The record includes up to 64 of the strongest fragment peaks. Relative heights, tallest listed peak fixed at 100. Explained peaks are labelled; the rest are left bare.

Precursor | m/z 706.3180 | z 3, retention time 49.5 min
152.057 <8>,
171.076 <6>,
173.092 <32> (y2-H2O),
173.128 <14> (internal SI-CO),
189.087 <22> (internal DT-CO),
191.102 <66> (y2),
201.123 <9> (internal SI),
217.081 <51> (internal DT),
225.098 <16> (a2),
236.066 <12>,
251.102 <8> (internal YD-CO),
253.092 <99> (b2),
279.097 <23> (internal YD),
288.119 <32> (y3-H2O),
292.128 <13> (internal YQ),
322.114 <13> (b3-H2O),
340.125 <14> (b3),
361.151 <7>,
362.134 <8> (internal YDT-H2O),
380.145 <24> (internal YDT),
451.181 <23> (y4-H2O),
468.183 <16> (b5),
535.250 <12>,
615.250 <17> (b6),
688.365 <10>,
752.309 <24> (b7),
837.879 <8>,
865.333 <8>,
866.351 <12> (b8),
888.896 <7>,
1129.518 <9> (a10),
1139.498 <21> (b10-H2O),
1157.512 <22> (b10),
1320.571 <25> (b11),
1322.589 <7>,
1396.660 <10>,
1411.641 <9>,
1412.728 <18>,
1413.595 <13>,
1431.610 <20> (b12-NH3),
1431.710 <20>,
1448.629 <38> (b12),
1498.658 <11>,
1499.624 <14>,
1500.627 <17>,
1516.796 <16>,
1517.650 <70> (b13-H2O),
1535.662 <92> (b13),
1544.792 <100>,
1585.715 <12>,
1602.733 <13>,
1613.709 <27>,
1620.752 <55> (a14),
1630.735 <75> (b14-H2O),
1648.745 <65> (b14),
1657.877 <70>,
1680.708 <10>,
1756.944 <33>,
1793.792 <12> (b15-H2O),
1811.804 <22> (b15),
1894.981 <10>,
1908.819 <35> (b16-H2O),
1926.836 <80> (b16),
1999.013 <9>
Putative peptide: DHSGAFHNKYYQSIYDTA
Estimated probability: 99%
Calculated mass: 2115.9286 Da; Mass error: +1.7 ppm; Matched intensity: 70%; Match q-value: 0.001; Organism: Homo sapiens; Observed mass: 2115.932 Da

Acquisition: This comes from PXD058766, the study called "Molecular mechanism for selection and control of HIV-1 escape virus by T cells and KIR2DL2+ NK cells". Organisms in this study: Homo sapiens and Human immunodeficiency virus 1. Recorded for this sample: strain: CD4.221-C*12:02; material: B lymphoblastoid cells; treatment: HIV-1 NL4-3 infection; genotype: virus wild type; time: 3 days post infection; extract: HLA class I peptides (W6/32 immunoprecipitation); fraction: odd fraction pool. Was there a digestion step? No, the peptides were measured without protease treatment. Tandem mass spectra were obtained on Q Exactive HF.